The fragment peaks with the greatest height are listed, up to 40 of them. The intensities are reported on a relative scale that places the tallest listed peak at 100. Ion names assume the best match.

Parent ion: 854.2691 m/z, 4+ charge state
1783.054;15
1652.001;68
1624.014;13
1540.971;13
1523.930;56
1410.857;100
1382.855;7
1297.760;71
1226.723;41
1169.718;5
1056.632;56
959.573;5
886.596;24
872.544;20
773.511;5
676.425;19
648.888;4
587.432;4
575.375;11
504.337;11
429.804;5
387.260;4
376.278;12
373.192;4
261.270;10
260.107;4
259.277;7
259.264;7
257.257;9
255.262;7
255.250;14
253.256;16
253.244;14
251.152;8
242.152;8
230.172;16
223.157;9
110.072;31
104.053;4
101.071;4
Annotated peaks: 376.278 y1, 504.337 y2, 575.375 y3, 676.425 y4, 872.544 y6, 959.573 y7, 1056.632 y8, 1169.718 y9, 587.432 b1, 773.511 b2, 387.260 b2++, 886.596 b3, 1410.857 b9, 1523.930 b10, 1652.001 b11, 1783.054 b12, 1382.855 a9, 1624.014 a11, 223.157 int IH-CO, 242.152 int LQ, 251.152 int IH, 260.107 int QM, 373.192 int LQM, 101.071 immonium Q, 104.053 immonium M, 110.072 immonium H, 230.172 intact tag
Sequence: (+229.16)-K(+229.16)WLPAGDALLQMIVIHLPSPVTAQK(+229.16)
Estimated confidence: near certain
PTMs: a TMT 6/10/11-plex tag on the N-terminus, a TMT 6/10/11-plex tag on K1 and a TMT 6/10/11-plex tag on K25; Elemental formula: C151[13C]12H268N35[15N]3O38S; Monoisotopic mass: 3413.0241 Da; Bond coverage: 15 of 24; Source protein: Elongation factor 2 (MGAL_10B026869, A0A8B6EYD8); Protein's organism: Mytilus galloprovincialis; Precursor neutral mass: 3413.047 Da; Residues the ladder does not order: P4-L9, I13-H16, P20-V21

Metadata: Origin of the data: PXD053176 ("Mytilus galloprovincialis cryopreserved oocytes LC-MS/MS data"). The sample analysed here came from Mytilus galloprovincialis. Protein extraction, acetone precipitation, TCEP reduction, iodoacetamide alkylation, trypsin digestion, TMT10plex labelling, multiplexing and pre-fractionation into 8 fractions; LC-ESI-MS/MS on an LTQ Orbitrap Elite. Recorded for this sample: material: oocytes; multiplexed conditions: seawater control, DMSO 1.5 M, ethylene glycol 1.5 M, each cryoprotectant with flash freezing or monitored slow freezing; fraction: 8. Proteolytic enzyme: trypsin. MS used: LTQ Orbitrap Elite.